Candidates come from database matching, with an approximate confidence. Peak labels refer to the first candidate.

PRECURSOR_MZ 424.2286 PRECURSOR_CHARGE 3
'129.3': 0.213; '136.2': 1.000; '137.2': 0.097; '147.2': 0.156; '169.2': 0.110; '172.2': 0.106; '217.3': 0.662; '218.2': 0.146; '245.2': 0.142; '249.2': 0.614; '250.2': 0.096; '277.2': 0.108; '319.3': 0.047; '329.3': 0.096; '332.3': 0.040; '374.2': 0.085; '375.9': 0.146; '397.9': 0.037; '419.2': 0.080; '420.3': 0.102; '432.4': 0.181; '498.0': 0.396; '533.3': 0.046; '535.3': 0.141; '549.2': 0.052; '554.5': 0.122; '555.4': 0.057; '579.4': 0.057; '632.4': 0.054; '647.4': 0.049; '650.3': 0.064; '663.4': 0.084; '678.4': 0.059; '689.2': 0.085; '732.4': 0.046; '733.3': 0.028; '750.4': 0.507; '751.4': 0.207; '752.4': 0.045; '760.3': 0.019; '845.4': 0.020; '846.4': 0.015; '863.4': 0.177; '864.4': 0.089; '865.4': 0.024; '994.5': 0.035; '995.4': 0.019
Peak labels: [(147.2, "y1"), (218.2, "y2"), (319.3, "y3"), (420.3, "y4"), (535.3, "y5"), (663.4, "y6"), (750.4, "y7"), (375.9, "y7 2+"), (863.4, "y8"), (432.4, "y8 2+"), (994.5, "y9"), (498.0, "y9 2+"), (554.5, "y10 2+"), (277.2, "b2"), (732.4, "y7-H2O"), (249.2, "a2"), (136.2, "imm Y"), (733.3, "y7-H2O iso1"), (751.4, "y7 iso1"), (864.4, "y8 iso1"), (995.4, "y9 iso1")]
Best hit: YIMISKDTTAK (prob. 99%)
Mods: none
Elemental formula: C56H95N13O18S
Calculated monoisotopic mass: 1269.6639 Da
Mass error: +0.1 ppm
Matched intensity: 64%
From protein: Rap guanine nucleotide exchange factor 2 (Rapgef2, Q8CHG7)
Location: 621-631
Organism: Mus musculus

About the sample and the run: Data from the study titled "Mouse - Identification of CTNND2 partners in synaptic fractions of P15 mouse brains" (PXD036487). Taxonomy: Mus musculus. Sample details: strain: Swiss; material: brain synaptic membrane fraction; time: postnatal day 15. Cleavage enzyme: trypsin. These are HCD spectra acquired on Orbitrap Fusion. Fragment tolerance: 0.5 m/z.